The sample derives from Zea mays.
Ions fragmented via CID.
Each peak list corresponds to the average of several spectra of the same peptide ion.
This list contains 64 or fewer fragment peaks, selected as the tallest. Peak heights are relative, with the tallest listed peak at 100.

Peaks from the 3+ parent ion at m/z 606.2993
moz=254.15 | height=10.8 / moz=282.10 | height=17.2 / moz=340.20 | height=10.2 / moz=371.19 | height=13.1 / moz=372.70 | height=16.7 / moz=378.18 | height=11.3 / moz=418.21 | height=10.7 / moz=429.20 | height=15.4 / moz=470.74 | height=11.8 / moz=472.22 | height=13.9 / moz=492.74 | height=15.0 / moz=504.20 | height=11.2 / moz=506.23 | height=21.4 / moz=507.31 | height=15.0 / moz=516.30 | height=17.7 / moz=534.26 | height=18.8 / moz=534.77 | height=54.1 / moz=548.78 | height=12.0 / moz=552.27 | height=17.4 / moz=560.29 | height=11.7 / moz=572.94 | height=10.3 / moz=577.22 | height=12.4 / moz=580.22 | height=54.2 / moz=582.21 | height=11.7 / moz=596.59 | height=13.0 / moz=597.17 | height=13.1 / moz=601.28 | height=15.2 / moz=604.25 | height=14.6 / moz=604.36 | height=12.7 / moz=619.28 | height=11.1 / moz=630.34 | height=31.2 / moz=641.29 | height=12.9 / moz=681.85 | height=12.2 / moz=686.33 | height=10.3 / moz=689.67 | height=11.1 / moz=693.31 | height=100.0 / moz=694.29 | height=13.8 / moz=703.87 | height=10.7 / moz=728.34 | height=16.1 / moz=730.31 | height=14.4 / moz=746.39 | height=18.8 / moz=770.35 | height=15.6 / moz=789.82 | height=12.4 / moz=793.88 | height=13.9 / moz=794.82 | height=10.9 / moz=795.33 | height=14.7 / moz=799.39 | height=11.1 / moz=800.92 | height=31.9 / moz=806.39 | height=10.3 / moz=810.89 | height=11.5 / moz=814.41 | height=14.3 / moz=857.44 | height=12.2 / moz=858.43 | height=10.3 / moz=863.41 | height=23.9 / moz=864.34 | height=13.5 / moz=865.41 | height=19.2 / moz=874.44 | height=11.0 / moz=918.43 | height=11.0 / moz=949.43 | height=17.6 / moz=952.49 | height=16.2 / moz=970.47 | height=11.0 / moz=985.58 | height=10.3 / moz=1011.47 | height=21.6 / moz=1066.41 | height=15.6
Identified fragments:
580.22,y4+
693.31,y5+ +L
806.39,y6+ +L
863.41,y7+ +G
254.15,b3+ +VGP
506.23,b5+ +DH
770.35,b7+ +YT
1011.47,b10+ +LAG
282.10,y4-NH3++
865.41,b8-H2O+
Sequence: VGPDHYTLAGLLNMC[+57.0215]R [90%]
Mods: carbamidomethylation on C15
Calculated monoisotopic mass: 1815.8760 Da
Matched intensity: 27%
Bond coverage: 7 of 15
Order taken from the database: V1-P3, D4-H5, Y6-T7, L8-A9, N13-R16